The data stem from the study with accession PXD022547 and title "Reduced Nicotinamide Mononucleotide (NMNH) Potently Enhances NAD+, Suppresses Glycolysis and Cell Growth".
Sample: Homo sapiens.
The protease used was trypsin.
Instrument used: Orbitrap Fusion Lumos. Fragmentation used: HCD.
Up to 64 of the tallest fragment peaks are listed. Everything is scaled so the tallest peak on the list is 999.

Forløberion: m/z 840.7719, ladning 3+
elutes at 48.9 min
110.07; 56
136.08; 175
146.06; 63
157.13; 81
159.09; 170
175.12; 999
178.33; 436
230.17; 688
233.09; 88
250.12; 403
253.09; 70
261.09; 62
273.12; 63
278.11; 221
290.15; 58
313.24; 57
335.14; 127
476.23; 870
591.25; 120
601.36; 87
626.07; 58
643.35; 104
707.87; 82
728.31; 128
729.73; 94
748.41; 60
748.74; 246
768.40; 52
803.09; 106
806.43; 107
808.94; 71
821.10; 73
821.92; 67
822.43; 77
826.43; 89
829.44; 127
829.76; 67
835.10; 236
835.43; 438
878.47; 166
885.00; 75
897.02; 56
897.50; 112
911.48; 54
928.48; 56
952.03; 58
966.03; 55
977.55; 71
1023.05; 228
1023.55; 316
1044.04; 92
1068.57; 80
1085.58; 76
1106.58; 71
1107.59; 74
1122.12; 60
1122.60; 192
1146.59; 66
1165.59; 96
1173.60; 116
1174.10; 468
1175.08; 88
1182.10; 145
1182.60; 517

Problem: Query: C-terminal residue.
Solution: R, arginine.

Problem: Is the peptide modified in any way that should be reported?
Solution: Yes, a TMT 6/10/11-plex tag on K5 and a TMT 6/10/11-plex tag on K11.

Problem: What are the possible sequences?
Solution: NYGWK(tmt)VEETVK(tmt)HDWDR (99%)

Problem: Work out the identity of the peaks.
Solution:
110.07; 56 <imm(H)>
136.08; 175 <imm(Y)>
146.06; 63 <unassigned>
157.13; 81 <unassigned>
159.09; 170 <imm(W)>
175.12; 999 <y1>
178.33; 436 <unassigned>
230.17; 688 <intact tag>
233.09; 88 <unassigned>
250.12; 403 <a2>
253.09; 70 <HD internal>
261.09; 62 <b2-17>
273.12; 63 <y2-17>
278.11; 221 <b2>
290.15; 58 <y2>
313.24; 57 <unassigned>
335.14; 127 <b3>
476.23; 870 <y3>
591.25; 120 <y4>
601.36; 87 <GWK(tmt) internal>
626.07; 58 <unassigned>
643.35; 104 <y8^2+>
707.87; 82 <y9^2+>
728.31; 128 <y5>
729.73; 94 <unassigned>
748.41; 60 <y14^3+>
748.74; 246 <unassigned>
768.40; 52 <unassigned>
803.09; 106 <unassigned>
806.43; 107 <unassigned>
808.94; 71 <unassigned>
821.10; 73 <unassigned>
821.92; 67 <y11^2+>
822.43; 77 <y11^2+ isotope>
826.43; 89 <unassigned>
829.44; 127 <unassigned>
829.76; 67 <unassigned>
835.10; 236 <prec-17^3+>
835.43; 438 <prec-17^3+ isotope>
878.47; 166 <b5>
885.00; 75 <unassigned>
897.02; 56 <unassigned>
897.50; 112 <unassigned>
911.48; 54 <unassigned>
928.48; 56 <unassigned>
952.03; 58 <unassigned>
966.03; 55 <unassigned>
977.55; 71 <b6>
1023.05; 228 <b13^2+>
1023.55; 316 <b13^2+ isotope>
1044.04; 92 <unassigned>
1068.57; 80 <unassigned>
1085.58; 76 <y6>
1106.58; 71 <b7>
1107.59; 74 <b7 isotope>
1122.12; 60 <y14^2+>
1122.60; 192 <unassigned>
1146.59; 66 <unassigned>
1165.59; 96 <unassigned>
1173.60; 116 <b15^2+>
1174.10; 468 <unassigned>
1175.08; 88 <unassigned>
1182.10; 145 <unassigned>
1182.60; 517 <unassigned>